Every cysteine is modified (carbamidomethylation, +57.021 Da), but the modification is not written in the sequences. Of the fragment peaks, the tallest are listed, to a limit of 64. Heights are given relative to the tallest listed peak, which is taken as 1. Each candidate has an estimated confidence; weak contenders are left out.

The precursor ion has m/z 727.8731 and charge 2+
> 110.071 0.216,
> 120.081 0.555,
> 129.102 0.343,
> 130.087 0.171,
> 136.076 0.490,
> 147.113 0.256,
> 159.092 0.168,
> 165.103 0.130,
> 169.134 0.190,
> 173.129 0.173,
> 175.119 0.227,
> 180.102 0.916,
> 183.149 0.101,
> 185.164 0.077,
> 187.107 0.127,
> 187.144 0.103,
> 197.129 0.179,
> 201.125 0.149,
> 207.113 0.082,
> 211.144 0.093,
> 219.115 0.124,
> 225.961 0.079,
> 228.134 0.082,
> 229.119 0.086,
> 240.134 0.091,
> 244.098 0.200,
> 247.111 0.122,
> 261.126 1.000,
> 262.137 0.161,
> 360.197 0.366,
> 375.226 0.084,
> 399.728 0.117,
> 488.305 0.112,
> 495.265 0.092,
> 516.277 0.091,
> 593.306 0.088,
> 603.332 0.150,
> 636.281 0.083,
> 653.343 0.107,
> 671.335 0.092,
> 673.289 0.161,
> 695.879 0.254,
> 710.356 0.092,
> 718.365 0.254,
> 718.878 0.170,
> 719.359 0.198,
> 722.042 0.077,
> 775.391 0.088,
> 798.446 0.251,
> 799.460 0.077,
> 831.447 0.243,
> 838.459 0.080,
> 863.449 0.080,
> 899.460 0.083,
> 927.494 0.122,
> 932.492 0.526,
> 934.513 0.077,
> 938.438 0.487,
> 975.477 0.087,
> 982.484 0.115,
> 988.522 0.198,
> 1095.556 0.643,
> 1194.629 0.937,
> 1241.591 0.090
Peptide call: LM[Oxidation]VYTIDDLIDK (confidence 99%)
Calculated mass: 1453.7374 Da | Observed mass: 1453.732 Da | Residues whose order the peaks leave open: none
Fragment assignments: 261.126 b2 | 1194.629 y10 | 1095.556 y9 | 932.492 y8 | 136.076 immonium Y | 360.197 b3 | 129.102 y1-H2O | 147.113 y1 | 695.879 p-CH4SO++ | 718.365 y6 | 831.447 y7 | 719.359 p-NH3++ | 197.129 b2-CH4SO | 130.087 y1-NH3 | 718.878 p-H2O++ | 262.137 y2 | 603.332 y5 | 201.125 internal ID-CO | 219.115 internal M[Oxidation]V-CO | 247.111 internal M[Oxidation]V | 488.305 y4 | 671.335 y11++ | 229.119 internal ID | 375.226 y3

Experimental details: In terms of species, the sample is from Scophthalmus maximus. The sample: material: liver lipid droplets; time: 48 hours post-injection; treatment: PBS injection (control). For digestion, trypsin was used. The peptide ions were fragmented by HCD; the mass spectrometer was Q Exactive HF.